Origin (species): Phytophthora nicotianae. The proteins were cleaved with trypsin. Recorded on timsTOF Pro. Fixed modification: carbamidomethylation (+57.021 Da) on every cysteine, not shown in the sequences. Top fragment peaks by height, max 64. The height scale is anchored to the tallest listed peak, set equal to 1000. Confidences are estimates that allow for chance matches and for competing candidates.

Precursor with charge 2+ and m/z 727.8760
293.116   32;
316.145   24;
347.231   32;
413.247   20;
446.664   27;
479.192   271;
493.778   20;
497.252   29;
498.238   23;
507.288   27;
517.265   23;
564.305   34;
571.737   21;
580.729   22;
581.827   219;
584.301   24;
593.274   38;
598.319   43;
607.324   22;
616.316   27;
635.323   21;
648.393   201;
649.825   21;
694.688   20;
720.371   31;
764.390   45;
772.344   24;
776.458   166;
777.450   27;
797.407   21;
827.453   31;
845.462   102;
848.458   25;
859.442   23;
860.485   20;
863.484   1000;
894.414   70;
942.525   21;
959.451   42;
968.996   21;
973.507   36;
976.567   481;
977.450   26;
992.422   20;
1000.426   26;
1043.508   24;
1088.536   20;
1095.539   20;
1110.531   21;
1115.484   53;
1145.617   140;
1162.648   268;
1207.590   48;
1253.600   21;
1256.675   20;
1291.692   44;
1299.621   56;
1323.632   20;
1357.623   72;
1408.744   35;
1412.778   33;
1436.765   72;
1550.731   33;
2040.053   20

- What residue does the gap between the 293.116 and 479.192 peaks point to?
  They sit 186.076 apart, and that matches tryptophan (W) (residue mass 186.079).

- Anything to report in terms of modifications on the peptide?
  No, none.

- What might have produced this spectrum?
  1. YEWLSQSTLVTK 99%

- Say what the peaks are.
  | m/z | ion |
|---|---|
| 863.484 | y8+ |
| 976.567 | y9+ |
| 479.192 | b3+ |
| 1162.648 | y10+ |
| 581.827 | y10++ |
| 648.393 | y6+ |
| 776.458 | y7+ |
| 1145.617 | y10-NH3+ |
| 1207.590 | b10+ |
| 1291.692 | y11+ |
| 293.116 | b2+ |
| 347.231 | y3+ |

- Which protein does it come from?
  Apoptosis-inducing factor B (AM588_10000344, A0A0W8CDD8), residues 57 to 68.

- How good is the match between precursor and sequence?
  Error -5.4 ppm vs. calculated m/z 727.8799.